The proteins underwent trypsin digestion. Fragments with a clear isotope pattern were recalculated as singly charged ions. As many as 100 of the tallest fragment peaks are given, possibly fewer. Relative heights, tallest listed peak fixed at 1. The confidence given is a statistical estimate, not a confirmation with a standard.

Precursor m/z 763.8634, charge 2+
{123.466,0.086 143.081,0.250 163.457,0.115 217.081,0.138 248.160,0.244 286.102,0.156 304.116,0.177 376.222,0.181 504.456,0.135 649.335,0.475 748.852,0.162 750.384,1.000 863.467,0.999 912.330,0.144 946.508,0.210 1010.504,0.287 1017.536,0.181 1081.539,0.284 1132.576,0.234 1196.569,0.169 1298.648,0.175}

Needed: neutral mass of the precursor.
1525.712 Da, the result of (m/z minus 1.00728) times 2.

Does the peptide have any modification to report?
Yes. Mods: oxidation on M7 and carbamidomethylation on C10.

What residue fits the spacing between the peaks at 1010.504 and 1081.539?
The distance between the peaks is 71.035, which fits the residue mass of alanine (A), 71.037.

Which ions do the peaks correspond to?
ion	m/z
b2	143.081
TD internal	217.081
y2	248.160
STD-H2O internal	286.102
STD internal	304.116
y3	376.222
y5	649.335
y6	750.384
y7	863.467
y8-CH4SO	946.508
y8	1010.504
y9-CH4SO	1017.536
y9	1081.539
y10	1196.569

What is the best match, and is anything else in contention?
#1 AASTDAM[Oxidation]LTC[Carbamidomethyl]LQTK (confidence 0.99)

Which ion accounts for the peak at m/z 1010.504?
Assignment for m/z 1010.504: y8, i.e. the last 8 residues (MLTCLQTK), charge 1+.

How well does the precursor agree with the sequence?
From the calculated m/z, 763.8631, an error of +0.4 ppm follows.

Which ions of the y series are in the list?
y2, y3, y5, y6, y7, y8, y9 and y10.